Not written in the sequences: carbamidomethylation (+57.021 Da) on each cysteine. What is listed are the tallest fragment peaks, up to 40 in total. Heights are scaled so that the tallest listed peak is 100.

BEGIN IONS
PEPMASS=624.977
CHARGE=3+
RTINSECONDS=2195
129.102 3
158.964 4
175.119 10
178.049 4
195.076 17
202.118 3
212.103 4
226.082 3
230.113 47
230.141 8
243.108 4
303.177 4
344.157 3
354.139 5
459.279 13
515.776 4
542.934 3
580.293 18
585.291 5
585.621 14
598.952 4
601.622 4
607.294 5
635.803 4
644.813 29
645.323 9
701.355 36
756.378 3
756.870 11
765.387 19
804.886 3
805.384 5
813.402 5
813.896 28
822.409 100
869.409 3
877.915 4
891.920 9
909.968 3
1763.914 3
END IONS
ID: TQNQIEEQKEADRQR, 99%
Elemental formula: C74H125N27O30
Matched intensity: 78%
Residues the ladder does not order: T1-Q2, Q8-D12
Peak assignments: 175.12: y1; 202.12: a2; 212.10: b2-H2O; 230.11: b2; 230.14: y3++; 243.11: internal QN; 303.18: y2; 344.16: b3; 459.28: y3; 515.78: y8++; 580.29: y9++; 585.29: b5; 635.80: y10-H2O++; 644.81: y10++; 701.36: y11++; 756.38: y6-H2O; 756.87: y12-NH3++; 765.39: y12++; 813.40: y13-H2O++; 813.90: y13-NH3++; 822.41: y13++; 877.92: y14-NH3++

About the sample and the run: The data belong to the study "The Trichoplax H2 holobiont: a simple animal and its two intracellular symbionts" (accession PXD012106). The sample was prepared from Trichoplax sp. H2. Protease for the digest: trypsin. MS/MS on Q Exactive, fragmentation by HCD.